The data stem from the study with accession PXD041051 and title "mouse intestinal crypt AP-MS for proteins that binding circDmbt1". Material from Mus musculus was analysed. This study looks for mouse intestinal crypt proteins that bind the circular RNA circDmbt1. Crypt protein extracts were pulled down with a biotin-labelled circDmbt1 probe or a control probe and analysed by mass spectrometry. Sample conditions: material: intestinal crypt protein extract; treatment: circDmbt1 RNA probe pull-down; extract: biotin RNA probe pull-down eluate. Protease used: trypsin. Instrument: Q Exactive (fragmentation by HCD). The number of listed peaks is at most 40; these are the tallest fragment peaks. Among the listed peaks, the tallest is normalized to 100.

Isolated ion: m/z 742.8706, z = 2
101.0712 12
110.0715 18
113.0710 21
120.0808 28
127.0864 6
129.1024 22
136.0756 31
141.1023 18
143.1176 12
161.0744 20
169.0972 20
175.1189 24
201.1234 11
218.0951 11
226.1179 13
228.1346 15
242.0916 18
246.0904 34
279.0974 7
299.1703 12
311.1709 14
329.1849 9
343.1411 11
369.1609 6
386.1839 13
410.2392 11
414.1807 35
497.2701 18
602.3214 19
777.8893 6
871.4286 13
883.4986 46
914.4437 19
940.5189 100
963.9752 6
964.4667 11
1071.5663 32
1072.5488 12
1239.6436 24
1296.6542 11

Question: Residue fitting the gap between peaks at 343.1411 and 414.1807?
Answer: The gap is 71.0396, which matches alanine (A), residue mass 71.0371.

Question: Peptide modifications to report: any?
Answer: Yes. To be listed: carbamidomethylation on the N-terminus.

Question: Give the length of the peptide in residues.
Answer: Length: 15 residues.

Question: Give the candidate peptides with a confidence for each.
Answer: [+57.0215]-MGPAMGPALGAGIER
P(correct): 0.85
Close rivals: M[+57.0215]GPAMGPALGAGIER [0.05]
Localization is not certain.

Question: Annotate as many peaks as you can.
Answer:
141.1023 internal PA-CO
161.0744 a1
169.0972 internal PA
175.1189 y1
218.0951 a2
226.1179 internal GPA
246.0904 b2
299.1703 internal LGAG
343.1411 b3
386.1839 a4
410.2392 internal PALGA
414.1807 b4
602.3214 y6
883.4986 y9
940.5189 y10
1071.5663 y11
1239.6436 y13
1296.6542 y14

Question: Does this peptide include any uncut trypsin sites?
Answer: No missed cleavages.

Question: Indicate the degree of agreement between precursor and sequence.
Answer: theoretical_mz=742.8711; error=-0.6 ppm.

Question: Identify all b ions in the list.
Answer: b2, b3 and b4.

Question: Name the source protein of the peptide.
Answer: Heterogeneous nuclear ribonucleoprotein M (Hnrnpm, Q9D0E1), residues 591 to 605.